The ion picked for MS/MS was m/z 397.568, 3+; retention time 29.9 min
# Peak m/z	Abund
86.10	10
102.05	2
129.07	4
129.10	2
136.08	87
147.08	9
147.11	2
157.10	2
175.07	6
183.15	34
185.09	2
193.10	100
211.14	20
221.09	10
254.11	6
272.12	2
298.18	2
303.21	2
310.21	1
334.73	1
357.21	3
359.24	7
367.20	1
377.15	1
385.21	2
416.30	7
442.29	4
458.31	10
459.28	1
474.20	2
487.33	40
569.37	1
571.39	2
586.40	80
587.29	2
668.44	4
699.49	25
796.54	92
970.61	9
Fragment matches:
* 147.11 = y1
* 303.21 = y2
* 416.30 = y3
* 487.33 = y4
* 586.40 = y5
* 699.49 = y6
* 796.54 = y7
* 442.29 = y8++
* 970.61 = y9
* 221.09 = b2
* 129.10 = y1-H2O
* 569.37 = y5-NH3
* 377.15 = b4-H2O
* 474.20 = b5-H2O
* 193.10 = a2
* 147.08 = int(SS-CO)
* 157.10 = int(SP-CO)
* 175.07 = int(SS)
* 183.15 = int(PI-CO)
* 185.09 = int(SP)
* 211.14 = int(PI)
* 254.11 = int(SSP-H2O)
* 272.12 = int(SSP)
* 298.18 = int(SPI)
* 310.21 = int(PIV)
* 385.21 = int(SSPI)
* 86.10 = immonium L/I
* 136.08 = immonium Y
Sequence: GYSSPIVALRK
Assignment confidence: high
Next best: none close
Modifications: none; Bond coverage: 9 of 10; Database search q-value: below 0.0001; Protein's organism: Sordaria macrospora; Precursor neutral mass: 1189.682 Da; Residues whose order the peaks leave open: G1-Y2

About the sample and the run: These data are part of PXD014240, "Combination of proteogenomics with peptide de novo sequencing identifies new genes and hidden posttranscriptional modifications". Organism of origin: Sordaria macrospora. The digestion used trypsin.